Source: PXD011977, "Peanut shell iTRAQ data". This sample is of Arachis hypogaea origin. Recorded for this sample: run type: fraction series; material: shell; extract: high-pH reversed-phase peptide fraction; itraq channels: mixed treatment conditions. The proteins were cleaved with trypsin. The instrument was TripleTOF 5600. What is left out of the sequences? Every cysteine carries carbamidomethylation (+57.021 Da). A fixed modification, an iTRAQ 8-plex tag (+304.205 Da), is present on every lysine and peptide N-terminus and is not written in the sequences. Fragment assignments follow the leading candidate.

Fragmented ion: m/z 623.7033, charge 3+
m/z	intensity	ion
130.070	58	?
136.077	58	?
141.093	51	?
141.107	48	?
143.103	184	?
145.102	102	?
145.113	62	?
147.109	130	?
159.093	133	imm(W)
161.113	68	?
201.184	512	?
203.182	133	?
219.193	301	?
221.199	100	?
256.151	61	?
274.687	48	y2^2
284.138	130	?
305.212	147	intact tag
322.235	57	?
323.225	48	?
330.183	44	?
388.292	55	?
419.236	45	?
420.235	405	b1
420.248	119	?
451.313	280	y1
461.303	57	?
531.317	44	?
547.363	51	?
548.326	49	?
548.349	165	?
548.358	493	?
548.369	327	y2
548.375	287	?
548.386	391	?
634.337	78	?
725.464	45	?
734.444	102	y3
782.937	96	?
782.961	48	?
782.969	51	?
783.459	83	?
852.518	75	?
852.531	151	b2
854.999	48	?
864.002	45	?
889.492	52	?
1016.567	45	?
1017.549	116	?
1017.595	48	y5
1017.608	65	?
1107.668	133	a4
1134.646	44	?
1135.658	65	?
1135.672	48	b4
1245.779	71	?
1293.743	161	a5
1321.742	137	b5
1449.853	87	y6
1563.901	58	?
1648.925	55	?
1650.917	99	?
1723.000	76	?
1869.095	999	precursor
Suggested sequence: DKPWWPK, 0.99
Chemical formula: C69[13C]21H137N20[15N]3O19
Calculated mass: 1868.1077 Da
Precursor mass error: -10.5 ppm
Matched intensity: 38%
Cleavages seen: 5 of 6
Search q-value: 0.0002
Measured neutral mass: 1868.088 Da